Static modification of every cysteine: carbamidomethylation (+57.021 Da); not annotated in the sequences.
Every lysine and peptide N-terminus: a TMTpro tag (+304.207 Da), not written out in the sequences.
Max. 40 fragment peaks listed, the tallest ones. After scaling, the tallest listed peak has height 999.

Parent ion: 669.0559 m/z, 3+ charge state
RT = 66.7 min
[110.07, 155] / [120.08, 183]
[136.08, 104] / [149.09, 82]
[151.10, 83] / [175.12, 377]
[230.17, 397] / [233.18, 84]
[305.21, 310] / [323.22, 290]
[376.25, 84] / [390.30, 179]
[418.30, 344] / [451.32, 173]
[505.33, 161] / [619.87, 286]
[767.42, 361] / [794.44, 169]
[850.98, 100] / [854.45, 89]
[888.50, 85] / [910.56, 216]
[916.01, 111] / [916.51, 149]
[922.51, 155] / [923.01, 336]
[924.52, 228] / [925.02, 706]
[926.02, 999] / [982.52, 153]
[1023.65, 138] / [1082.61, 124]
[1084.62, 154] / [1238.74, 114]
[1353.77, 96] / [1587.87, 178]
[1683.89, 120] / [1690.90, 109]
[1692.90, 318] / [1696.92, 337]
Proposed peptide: none found

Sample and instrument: This one is from Homo sapiens. Digestion was done with trypsin. The instrument was Orbitrap Exploris 480, and the fragmentation method was HCD.